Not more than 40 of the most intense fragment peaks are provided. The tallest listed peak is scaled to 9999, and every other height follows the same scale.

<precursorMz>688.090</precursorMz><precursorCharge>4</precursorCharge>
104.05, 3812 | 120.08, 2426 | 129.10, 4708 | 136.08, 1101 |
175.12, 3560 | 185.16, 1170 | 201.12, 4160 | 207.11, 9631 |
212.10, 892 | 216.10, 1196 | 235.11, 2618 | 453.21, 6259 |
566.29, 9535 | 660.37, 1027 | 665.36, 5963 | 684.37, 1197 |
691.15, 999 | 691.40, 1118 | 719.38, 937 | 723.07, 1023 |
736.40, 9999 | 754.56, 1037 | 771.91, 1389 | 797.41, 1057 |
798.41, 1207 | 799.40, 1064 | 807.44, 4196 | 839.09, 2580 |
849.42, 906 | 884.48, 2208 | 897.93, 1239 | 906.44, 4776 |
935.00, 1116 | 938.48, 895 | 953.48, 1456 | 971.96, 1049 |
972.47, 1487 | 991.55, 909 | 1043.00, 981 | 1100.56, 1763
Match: SFTNYIARFPDKGEANMAAVLYDR
Probability: 0.90
Calculated monoisotopic mass: 2748.3330 Da
Cleavages seen: 11 of 23
Protein: Tetratricopeptide TPR_2 repeat protein (Amuc_0544, B2UP12)
Protein positions: 518-541
Species: Akkermansia muciniphila
Order not shown by the fragments: S1-F2, T3-R8, P10-A15, Y22-D23
Labelled peaks:
175.12  y_1
453.21  y_3
566.29  y_4
665.36  y_5
736.40  y_6
807.44  y_7
938.48  y_8
235.11  b_2
953.48  b_8
1100.56  b_9
849.42  b_15^2+
906.44  b_16^2+
971.96  b_17^2+
1043.00  b_19^2+
719.38  y_6-NH3
897.93  b_16-NH3^2+
207.11  a_2
216.10  int TN
104.05  imm. M
120.08  imm. F
136.08  imm. Y
972.47  b_17^2+ isotope

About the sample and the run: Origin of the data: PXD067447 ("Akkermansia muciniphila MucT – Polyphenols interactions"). Origin (species): Akkermansia muciniphila ATCC BAA-835. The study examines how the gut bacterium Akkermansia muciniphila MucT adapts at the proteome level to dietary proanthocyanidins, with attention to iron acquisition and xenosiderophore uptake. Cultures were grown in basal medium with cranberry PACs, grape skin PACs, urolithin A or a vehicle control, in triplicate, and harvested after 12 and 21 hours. Recorded for this sample: strain: MucT (ATCC BAA-835); material: cells; medium: basal medium; treatment: vehicle control; time: 21 h. Peptides were generated by digestion with trypsin. Instrument used: Orbitrap Exploris 480. Fragmentation used: HCD.